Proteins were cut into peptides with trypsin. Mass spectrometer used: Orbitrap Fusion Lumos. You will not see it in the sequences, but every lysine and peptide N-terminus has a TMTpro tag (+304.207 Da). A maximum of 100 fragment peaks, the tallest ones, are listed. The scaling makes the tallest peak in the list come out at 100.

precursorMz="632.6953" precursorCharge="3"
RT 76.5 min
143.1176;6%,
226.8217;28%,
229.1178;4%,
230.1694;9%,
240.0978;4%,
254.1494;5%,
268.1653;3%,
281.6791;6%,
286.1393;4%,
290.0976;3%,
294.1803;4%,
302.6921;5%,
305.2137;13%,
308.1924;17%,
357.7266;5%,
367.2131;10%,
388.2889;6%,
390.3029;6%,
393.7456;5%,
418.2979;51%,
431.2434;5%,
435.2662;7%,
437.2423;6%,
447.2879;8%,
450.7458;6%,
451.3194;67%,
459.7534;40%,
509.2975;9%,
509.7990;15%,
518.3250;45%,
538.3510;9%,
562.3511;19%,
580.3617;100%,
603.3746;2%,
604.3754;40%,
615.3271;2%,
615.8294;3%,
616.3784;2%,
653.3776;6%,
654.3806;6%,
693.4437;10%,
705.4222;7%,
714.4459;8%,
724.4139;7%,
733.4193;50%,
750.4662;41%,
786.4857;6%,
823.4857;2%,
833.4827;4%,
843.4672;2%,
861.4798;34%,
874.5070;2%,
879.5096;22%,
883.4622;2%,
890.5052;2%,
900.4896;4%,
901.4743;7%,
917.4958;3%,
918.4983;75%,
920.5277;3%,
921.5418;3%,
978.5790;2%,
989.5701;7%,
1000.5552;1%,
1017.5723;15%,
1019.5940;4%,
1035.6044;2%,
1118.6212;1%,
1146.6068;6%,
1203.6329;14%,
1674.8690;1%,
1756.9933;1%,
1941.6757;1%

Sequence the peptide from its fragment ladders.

The precursor sits at m/z 632.6953 with charge 3+, so the neutral mass is 1895.064 Da.

The y-ion series, read from the C-terminus, with a start of 19.018 (water plus a proton):
y1 451.3194: +432.3016 = K(+304.21)
y2 580.3617: +129.0423 = E
y3 693.4437: +113.0820 = L/I
y4 750.4662: +57.0225 = G
y5 879.5096: +129.0434 = E
y6 978.5790: +99.0694 = V
y7 1035.6044: +57.0254 = G
Step from the last y ion to MH+: 860.47 = a gap that this step does not resolve

b-ion ladder, read starting at the N-terminus, from a single proton (1.007):
b1 418.2979: +417.2906 = L/I with the terminal +304.21
b2 604.3754: +186.0775 = W
b3 733.4193: +129.0439 = E
b4 861.4798: +128.0605 = Q
b5 918.4983: +57.0185 = G
b6 1017.5723: +99.0740 = V
b7 1146.6068: +129.0345 = E
b8 1203.6329: +57.0261 = G
Interval from the last b ion to the full peptide (MH+ less H2O): 674.43 = a gap that this step does not resolve

Match: LWEQGVEGIEK, calculated mass 1895.065 Da. The masses do not tell L from I, so that choice is not read from the ladders.

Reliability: 99%
Fragment annotation: y1 = 451.3194 | y2 = 580.3617 | y3 = 693.4437 | y4 = 750.4662 | y5 = 879.5096 | y6 = 978.5790 | y7 = 1035.6044 | b1 = 418.2979 | b2 = 604.3754 | b3 = 733.4193 | b4 = 861.4798 | b5 = 918.4983 | b6 = 1017.5723 | b7 = 1146.6068 | b8 = 1203.6329 | y2-H2O = 562.3511 | y2-H2O(2+) = 281.6791 | y7-H2O(2+) = 509.2975 | b4-H2O = 843.4672 | b5-H2O = 900.4896 | b5-NH3 = 901.4743 | a1 = 390.3029 | a3 = 705.4222 | a4 = 833.4827 | a5 = 890.5052 | a6 = 989.5701 | a7 = 1118.6212 | int(VE) = 229.1178 | int(GVE) = 286.1393 | cleaved tag = 305.2137
Another precursor seems to contribute: AAAPVATASSDIFPPVADSK (4+), giving b2 = 447.2879 | b3 = 518.3250 | y2 = 538.3510 | y3 = 653.3776 | b5 = 714.4459 | y4 = 724.4139 | y5 = 823.4857